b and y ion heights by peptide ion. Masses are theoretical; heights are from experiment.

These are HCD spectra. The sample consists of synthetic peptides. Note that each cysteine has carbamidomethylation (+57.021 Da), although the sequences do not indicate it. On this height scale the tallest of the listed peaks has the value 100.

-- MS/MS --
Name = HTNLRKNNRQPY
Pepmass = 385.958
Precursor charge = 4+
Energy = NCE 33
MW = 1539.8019
Product m/z,Int.,label
182.081,7,y1
239.114,16,b2
279.134,39,y2
288.831,2,b7 3+
311.675,9,b5 2+
353.157,6,b3
359.197,8,y8 3+
375.722,4,b6 2+
378.879,98,b9 3+
421.566,100,b10 3+
432.744,6,b7 2+
453.917,7,b11 3+
466.241,8,b4
489.765,7,b8 2+
538.291,7,y8 2+
567.816,26,b9 2+
594.833,4,y9 2+
677.337,3,y5

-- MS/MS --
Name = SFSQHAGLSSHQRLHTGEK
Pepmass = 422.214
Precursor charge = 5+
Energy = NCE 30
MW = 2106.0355
Product m/z,Int.,label
147.113,34,y1
235.108,24,b2
333.177,19,y3
369.200,20,y9 3+
427.222,15,y11 3+
434.225,33,y4
464.916,11,y12 3+
483.923,13,y13 3+
484.767,28,y8 2+
507.602,19,y14 3+
553.289,100,y15 3+
553.297,100,y9 2+
571.283,5,y5
596.813,24,y10 2+
624.986,15,y17 3+
640.329,62,y11 2+
696.871,13,y12 2+
725.381,57,y13 2+
760.900,46,y14 2+
968.527,5,y8

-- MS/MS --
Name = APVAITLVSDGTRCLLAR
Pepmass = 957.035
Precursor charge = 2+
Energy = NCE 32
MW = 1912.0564
Product m/z,Int.,label
169.097,18,b2
175.119,68,y1
246.156,7,y2
268.166,40,b3
339.203,60,b4
359.240,7,y3
452.287,36,b5
472.324,7,y4
553.334,16,b6
624.330,8,y11 2+
632.355,12,y5
666.419,16,b7
680.872,7,y12 2+
765.487,11,b8
777.919,7,b15 2+
787.938,7,y14 2+
823.456,13,y15 2+
834.461,8,b16 2+
852.519,6,b9
872.991,9,y16 2+
946.525,100,y8
967.546,24,b10
1148.584,11,y10
1738.952,12,b17

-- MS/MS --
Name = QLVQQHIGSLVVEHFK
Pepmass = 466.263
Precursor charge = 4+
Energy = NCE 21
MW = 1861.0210
Product m/z,Int.,label
147.113,3,y1
216.124,2,y3 2+
242.150,9,b2
280.645,2,y4 2+
294.181,9,y2
330.179,27,y5 2+
341.218,3,b3
367.701,2,b6 2+
379.713,16,y6 2+
422.572,11,y11 3+
431.240,11,y3
436.255,3,y7 2+
465.258,42,y12 3+
479.771,4,y8 2+
496.270,13,b9 2+
507.944,85,y13 3+
508.282,91,y9 2+
523.623,3,b14 3+
540.967,100,y14 3+
552.812,24,b10 2+
560.283,41,y4
564.824,12,y10 2+
578.661,12,y15 3+
602.346,9,b11 2+
659.351,79,y5
697.383,11,y12 2+
758.420,19,y6
761.412,9,y13 2+

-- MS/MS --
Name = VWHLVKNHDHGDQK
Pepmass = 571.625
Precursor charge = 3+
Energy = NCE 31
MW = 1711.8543
Product m/z,Int.,label
147.113,77,y1
275.171,72,y2
418.686,20,y7 2+
423.214,34,b3
447.220,76,y4
539.755,24,y9 2+
584.279,24,y5
645.831,36,y11 2+
714.361,100,y12 2+
719.852,26,b12 2+

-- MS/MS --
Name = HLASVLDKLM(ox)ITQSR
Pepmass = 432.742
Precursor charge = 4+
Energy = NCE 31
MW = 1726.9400
Product m/z,Int.,label
175.119,31,y1
251.150,81,b2
262.151,18,y2
322.187,25,b3
390.210,64,y3
409.219,96,b4
432.751,30,b8 2+
446.920,5,b12 3+
489.293,11,b9 2+
491.257,77,y4
496.781,37,y8 2+
508.288,45,b5
554.295,100,y9 2+
562.810,26,b10 2+
604.341,52,y5
610.837,68,y10 2+
619.352,4,b11 2+
621.372,9,b6
660.371,4,y11 2+
736.399,9,b7
739.406,3,y13 2+
751.377,34,y6
864.461,32,y7

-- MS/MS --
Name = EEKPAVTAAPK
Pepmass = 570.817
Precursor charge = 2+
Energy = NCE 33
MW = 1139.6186
Product m/z,Int.,label
147.113,5,y1
244.166,47,y2
259.092,4,b2
315.203,8,y3
377.727,10,y8 2+
386.240,5,y4
387.187,1,b3
413.719,1,b8 2+
441.774,21,y9 2+
484.240,1,b4
487.287,11,y5
506.295,2,y10 2+
555.277,1,b5
586.356,6,y6
654.346,1,b6
657.393,8,y7
754.446,100,y8
826.430,1,b8
882.541,6,y9
897.468,4,b9